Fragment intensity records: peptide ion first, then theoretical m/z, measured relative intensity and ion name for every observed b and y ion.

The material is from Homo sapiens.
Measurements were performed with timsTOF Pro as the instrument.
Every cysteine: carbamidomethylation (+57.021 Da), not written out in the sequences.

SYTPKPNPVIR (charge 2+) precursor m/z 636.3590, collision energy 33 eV
251.103,15 <b2>
288.203,10 <y2>
352.150,36 <b3>
449.203,9 <b4>
484.324,32 <y4>
598.367,2 <y5>
695.420,100 <y6>
788.394,7 <b7>
823.515,7 <y7>
920.568,33 <y8>
984.515,10 <b9>
1021.615,10 <y9>

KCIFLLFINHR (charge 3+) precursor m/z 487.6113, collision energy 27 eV
289.133,31 <b2>
312.178,49 <y2>
331.688,57 <b5 2+>
343.690,50 <y5 2+>
402.217,32 <b3>
426.221,100 <y3>
456.774,44 <y7 2+>
530.309,35 <y8 2+>
539.305,86 <y4>
549.285,61 <b4>
662.369,88 <b5>
686.373,78 <y5>
775.453,33 <b6>
799.457,40 <y6>
912.541,21 <y7>
1059.610,14 <y8>

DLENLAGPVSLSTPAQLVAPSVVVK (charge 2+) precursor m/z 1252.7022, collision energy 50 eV
345.250,48 <y3>
472.204,17 <b4>
585.288,33 <b5>
628.403,100 <y6>
656.325,59 <b6>
699.440,62 <y7>
713.346,35 <b7>
798.508,23 <y8>
909.468,32 <b9>
911.592,19 <y9>
996.500,39 <b10>
1109.584,26 <b11>
1196.616,20 <b12>
1207.741,16 <y12>
1297.663,35 <b13>
1308.789,20 <y13>
1395.821,7 <y14>
1508.905,29 <y15>

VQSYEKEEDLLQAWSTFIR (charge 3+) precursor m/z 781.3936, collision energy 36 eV
228.134,25 <b2>
315.166,36 <b3>
368.187,22 <b6 2+>
405.219,48 <y6 2+>
435.271,34 <y3>
504.767,53 <y8 2+>
536.319,72 <y4>
554.743,52 <b9 2+>
561.309,18 <y9 2+>
607.272,39 <b5>
611.285,59 <b10 2+>
623.351,100 <y5>
667.827,39 <b11 2+>
731.857,16 <b12 2+>
735.367,16 <b6>
767.375,49 <b13 2+>
809.430,65 <y6>
860.415,33 <b14 2+>
864.410,54 <b7>
880.468,82 <y7>
993.452,45 <b8>
1008.526,28 <y8>
1014.507,42 <y16 2+>
1058.023,36 <y17 2+>
1108.479,22 <b9>
1121.610,19 <y9>
1221.563,57 <b10>
1334.647,14 <b11>

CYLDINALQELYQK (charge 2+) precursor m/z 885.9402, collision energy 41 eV
324.101,75 <b2>
437.185,100 <b3>
551.319,81 <y4>
552.212,72 <b4>
665.296,97 <b5>
680.361,97 <y5>
808.420,70 <y6>
850.376,66 <b7>
992.541,49 <y8>
1106.584,76 <y9>
1334.695,16 <y11>

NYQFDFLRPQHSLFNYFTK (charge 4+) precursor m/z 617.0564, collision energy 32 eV
248.160,100 <y2>
278.114,21 <b2>
395.229,77 <y3>
406.172,20 <b3>
510.263,17 <y8 2+>
558.292,34 <y4>
578.793,49 <y9 2+>
672.335,45 <y5>
691.349,40 <y11 2+>
723.849,36 <b11 2+>
769.399,71 <y12 2+>
819.404,59 <y6>
823.907,57 <b13 2+>
825.941,45 <y13 2+>
899.475,63 <y14 2+>
932.488,52 <y7>
954.463,42 <b15 2+>
956.989,53 <y15 2+>
1019.520,50 <y8>
1030.523,54 <y16 2+>
1035.995,18 <b16 2+>
1094.552,17 <y17 2+>
1156.579,46 <y9>

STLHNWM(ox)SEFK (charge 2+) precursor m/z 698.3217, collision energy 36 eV
294.181,63 <y2>
423.224,25 <y3>
439.230,100 <b4>
510.256,46 <y4>
553.273,13 <b5>
657.291,22 <y5>
739.352,16 <b6>
843.371,39 <y6>
886.388,29 <b7>
957.413,39 <y7>
973.420,11 <b8>
1094.472,22 <y8>
1102.462,34 <b9>
1207.556,7 <y9>
1249.531,18 <b10>

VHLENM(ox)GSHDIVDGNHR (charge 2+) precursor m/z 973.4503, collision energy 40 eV
350.219,33 <b3>
479.261,25 <b4>
483.242,100 <y4>
593.304,25 <b5>
598.269,59 <y5>
697.338,64 <y6>
797.361,29 <b7>
810.422,63 <y7>
925.449,46 <y8>
1136.479,36 <b10>
1348.631,35 <b12>
1463.658,28 <b13>

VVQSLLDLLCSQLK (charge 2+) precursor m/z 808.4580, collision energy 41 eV
260.197,53 <y2>
327.203,53 <b3>
388.255,28 <y3>
414.235,90 <b4>
475.287,77 <y4>
527.319,47 <b5>
635.318,100 <y5>
640.403,60 <b6>
748.402,54 <y6>
755.430,44 <b7>
861.486,42 <y7>
868.514,40 <b8>
976.513,59 <y8>
981.598,71 <b9>
1089.597,50 <y9>
1202.681,43 <y10>
1289.713,42 <y11>
1356.719,12 <b12>
1417.772,40 <y12>

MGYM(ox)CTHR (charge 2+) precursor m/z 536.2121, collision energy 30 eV
312.178,100 <y2>
413.226,66 <y3>
573.256,33 <y4>
720.292,43 <y5>
883.355,52 <y6>
940.376,80 <y7>

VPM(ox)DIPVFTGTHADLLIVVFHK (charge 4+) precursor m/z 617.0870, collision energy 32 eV
265.658,47 <y4 2+>
284.172,53 <y2>
315.192,73 <y5 2+>
431.240,60 <y3>
459.191,53 <b4>
530.309,57 <y4>
572.275,100 <b5>
629.377,74 <y5>
646.380,73 <y11 2+>
669.328,28 <b6>
691.842,81 <b13 2+>
725.414,82 <y13 2+>
742.461,82 <y6>
749.356,34 <b14 2+>
768.396,24 <b7>
775.938,53 <y14 2+>
805.898,94 <b15 2+>
849.472,42 <y15 2+>
862.440,44 <b16 2+>
947.533,71 <y17 2+>
1083.656,25 <y9>
1154.693,24 <y10>
1174.581,24 <b11>